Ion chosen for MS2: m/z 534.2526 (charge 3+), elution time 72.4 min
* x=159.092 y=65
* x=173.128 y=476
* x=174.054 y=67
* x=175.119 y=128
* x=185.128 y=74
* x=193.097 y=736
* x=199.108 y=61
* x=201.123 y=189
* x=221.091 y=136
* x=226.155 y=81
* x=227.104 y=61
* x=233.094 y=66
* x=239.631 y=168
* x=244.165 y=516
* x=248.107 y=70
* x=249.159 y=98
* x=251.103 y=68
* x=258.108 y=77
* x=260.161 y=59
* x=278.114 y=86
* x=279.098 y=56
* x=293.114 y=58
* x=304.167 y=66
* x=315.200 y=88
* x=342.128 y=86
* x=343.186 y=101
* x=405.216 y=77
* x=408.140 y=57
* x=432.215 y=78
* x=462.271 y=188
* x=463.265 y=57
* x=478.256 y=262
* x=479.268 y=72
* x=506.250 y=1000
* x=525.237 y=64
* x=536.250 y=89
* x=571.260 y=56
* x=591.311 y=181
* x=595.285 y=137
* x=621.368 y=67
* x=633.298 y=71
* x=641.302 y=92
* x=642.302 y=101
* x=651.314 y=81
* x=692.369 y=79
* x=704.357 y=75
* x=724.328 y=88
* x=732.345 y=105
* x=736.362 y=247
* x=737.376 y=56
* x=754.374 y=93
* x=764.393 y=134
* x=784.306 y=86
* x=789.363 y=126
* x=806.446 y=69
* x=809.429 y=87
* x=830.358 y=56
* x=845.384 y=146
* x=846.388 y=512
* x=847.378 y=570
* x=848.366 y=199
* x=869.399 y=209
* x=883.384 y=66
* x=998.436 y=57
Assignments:
* 244.165 = y2
* 315.200 = y3
* 462.271 = y4
* 591.311 = y5
* 754.374 = y6
* 869.399 = y7
* 998.436 = y8
* 343.186 = b2
* 506.250 = b3
* 732.345 = b5
* 847.378 = b6
* 226.155 = y2-H2O
* 736.362 = y6-H2O
* 478.256 = a3
* 342.128 = internal PED
* 408.140 = internal EDY
* 159.092 = immonium W
Call: RWYPEDYEFAPK - near certain, 99%
Mods: none
Chemical formula: C77H101N17O21
Monoisotopic mass: 1599.7358 Da
Matched intensity: 41%
Stretches of unproven order: R1-W2, P11-K12

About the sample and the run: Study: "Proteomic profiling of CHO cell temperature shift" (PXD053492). The specimen is from Cricetulus griseus. Proteins were proteolysed with trypsin. Peptides were fragmented with HCD and the spectra were recorded on Orbitrap Eclipse.